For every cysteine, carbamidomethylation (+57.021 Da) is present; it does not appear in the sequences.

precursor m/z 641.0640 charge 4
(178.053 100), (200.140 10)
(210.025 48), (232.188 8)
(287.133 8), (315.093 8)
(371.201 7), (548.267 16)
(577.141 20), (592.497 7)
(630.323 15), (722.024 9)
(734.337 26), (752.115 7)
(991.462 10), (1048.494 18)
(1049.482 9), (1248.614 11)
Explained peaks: y5 at 548.267 | b6 at 630.323 | y7 at 734.337 | y9 at 991.462 | y10 at 1048.494 | y12 at 1248.614
Rank 1: AAKEMVHLMGSSASLGEKGEGNTEK
ID confidence: strong
Other candidates: n/a
Theoretical neutral mass: 2560.2261 Da
Error: +0.3 ppm
Matched intensity: 28%
From protein: Uncharacterized protein (LtaPh_1706900, A0A640KEJ8)
Location: 380-404

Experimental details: The study covers Leishmania tarentolae and Trypanosoma cruzi cruzi. Digested with trypsin. The measurements were made on Q Exactive.